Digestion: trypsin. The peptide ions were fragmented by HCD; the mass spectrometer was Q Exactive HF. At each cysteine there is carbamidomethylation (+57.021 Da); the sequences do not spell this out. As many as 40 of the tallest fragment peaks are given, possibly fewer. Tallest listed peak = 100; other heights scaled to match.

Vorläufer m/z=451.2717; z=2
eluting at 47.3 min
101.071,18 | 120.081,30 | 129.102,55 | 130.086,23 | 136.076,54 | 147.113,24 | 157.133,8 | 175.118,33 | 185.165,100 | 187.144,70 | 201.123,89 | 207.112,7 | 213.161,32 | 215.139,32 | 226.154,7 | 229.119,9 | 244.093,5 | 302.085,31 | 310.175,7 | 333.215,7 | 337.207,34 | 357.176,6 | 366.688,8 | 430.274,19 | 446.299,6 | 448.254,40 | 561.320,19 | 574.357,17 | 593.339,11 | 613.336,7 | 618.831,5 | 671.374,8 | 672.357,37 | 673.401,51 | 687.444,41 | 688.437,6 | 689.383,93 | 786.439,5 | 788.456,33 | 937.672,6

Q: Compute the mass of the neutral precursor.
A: (m/z − 1.00728) × 2 = 900.529 Da.

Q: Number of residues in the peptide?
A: Residues: 8.

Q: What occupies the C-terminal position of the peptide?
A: Lysine [K].

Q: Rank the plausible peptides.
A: IVQDLSVK, 99%

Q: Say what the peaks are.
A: 101.071 -> immonium Q, 129.102 -> y1-H2O, 130.086 -> y1-NH3, 147.113 -> y1, 185.165 -> a2, 213.161 -> b2, 215.139 -> y4-NH3^2, 333.215 -> y3, 357.176 -> int QDL, 446.299 -> y4, 561.320 -> y5, 671.374 -> y6-H2O, 672.357 -> y6-NH3, 689.383 -> y6, 788.456 -> y7

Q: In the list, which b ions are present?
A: b2.

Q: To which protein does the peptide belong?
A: Chaperone protein DnaK (dnaK, A0A3Q8CM07, Liquorilactobacillus hordei), residues 565 to 572.